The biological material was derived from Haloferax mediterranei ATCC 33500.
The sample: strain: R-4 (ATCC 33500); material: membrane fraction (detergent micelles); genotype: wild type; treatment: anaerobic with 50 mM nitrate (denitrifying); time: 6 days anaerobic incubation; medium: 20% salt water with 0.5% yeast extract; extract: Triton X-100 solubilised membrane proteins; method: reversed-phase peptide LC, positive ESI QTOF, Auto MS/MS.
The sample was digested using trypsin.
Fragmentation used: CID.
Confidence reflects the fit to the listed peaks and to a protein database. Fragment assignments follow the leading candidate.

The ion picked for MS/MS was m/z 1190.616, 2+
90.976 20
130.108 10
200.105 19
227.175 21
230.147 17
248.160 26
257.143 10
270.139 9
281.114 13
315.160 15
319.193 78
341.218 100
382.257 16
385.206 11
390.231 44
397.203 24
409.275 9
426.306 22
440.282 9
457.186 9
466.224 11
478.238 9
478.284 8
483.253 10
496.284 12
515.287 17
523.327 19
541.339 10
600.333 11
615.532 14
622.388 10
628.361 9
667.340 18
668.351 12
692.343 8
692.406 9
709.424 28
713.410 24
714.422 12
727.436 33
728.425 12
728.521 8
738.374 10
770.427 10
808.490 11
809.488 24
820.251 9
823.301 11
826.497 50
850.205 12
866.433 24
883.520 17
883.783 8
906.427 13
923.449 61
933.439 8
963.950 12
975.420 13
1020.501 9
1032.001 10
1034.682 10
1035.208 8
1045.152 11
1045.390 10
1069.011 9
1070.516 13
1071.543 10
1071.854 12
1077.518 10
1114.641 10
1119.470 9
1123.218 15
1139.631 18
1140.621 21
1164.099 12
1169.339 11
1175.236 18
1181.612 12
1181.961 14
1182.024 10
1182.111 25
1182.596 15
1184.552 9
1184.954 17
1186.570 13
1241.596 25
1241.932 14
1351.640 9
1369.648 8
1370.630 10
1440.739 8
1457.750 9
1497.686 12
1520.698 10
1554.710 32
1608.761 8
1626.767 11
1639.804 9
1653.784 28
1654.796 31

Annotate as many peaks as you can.
mz,ion
248.160,y2
319.193,y3
390.231,y4
667.340,y6
738.374,y7
866.433,y8
923.449,y9
1070.516,y10
1184.552,y11
1241.596,y12
1369.648,y13
1497.686,y14
1554.710,y15
1653.784,y16
963.950,y19++
1020.501,y20++
1077.518,y21++
227.175,b2
341.218,b3
541.339,b5
628.361,b6
727.436,b7
826.497,b8
883.520,b9
1139.631,b11
1457.750,b14
230.147,y2-H2O
906.427,y9-NH3
1351.640,y13-H2O
1069.011,y21-NH3++
523.327,b5-H2O
709.424,b7-H2O
808.490,b8-H2O
809.488,b8-NH3
1440.739,b14-NH3
1181.612,parent-H2O++
1182.111,parent-NH3++
1654.796,y16 iso1

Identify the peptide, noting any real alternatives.
LINISSVVGQQGNFGQANYAATK
Match confidence: 99%
Alternative assignments: none

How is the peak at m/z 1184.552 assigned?
It is y11 at m/z 1184.552: the last 11 residues (NFGQANYAATK), charge 1+.

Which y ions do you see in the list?
y2, y3, y4, y6, y7, y8, y9, y10, y11, y12, y13, y14, y15, y16, y19, y20 and y21.

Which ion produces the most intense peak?
The m/z 341.218 peak is b3, meaning the first 3 residues (LIN), charge 1+.